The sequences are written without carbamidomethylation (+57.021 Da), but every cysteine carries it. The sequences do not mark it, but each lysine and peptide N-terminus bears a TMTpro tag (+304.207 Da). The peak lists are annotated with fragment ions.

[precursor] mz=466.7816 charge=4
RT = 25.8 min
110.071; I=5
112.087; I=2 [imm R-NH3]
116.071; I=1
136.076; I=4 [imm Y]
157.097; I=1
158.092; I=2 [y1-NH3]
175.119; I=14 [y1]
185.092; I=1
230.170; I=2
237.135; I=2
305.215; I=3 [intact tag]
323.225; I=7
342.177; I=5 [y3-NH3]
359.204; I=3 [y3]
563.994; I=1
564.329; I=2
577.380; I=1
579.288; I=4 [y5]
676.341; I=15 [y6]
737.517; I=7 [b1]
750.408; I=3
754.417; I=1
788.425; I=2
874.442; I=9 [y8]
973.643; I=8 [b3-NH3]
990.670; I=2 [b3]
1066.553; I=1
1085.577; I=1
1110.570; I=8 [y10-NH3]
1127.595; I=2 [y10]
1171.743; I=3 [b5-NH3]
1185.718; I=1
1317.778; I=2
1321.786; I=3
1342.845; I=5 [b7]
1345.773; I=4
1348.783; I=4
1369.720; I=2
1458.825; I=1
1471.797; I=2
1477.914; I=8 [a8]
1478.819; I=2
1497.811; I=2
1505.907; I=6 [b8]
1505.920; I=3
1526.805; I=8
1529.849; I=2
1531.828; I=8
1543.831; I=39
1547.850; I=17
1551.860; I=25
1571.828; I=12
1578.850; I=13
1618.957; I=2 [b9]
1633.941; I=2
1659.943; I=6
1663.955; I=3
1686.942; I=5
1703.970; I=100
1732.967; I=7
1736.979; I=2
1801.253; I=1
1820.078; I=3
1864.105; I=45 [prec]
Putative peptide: KPRPTPGYP(+15.99)AR
Conf.: 0.90
Modified residues: oxidation on P9; Chemical formula: C72[13C]14H140N20[15N]4O21; Explained intensity: 33%; Bond coverage: 8 of 10; Precursor neutral mass: 1863.097 Da

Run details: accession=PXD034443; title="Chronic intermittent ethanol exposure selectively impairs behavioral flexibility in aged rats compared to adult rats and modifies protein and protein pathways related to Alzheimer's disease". Taxonomy: Rattus norvegicus. Conditions of this sample: material: hippocampus; time: aged (70 weeks old at start); tmt mix: ethanol gavage and water gavage rats; fraction: 5. The peptides result from digestion with trypsin. Data were collected on Q Exactive HF.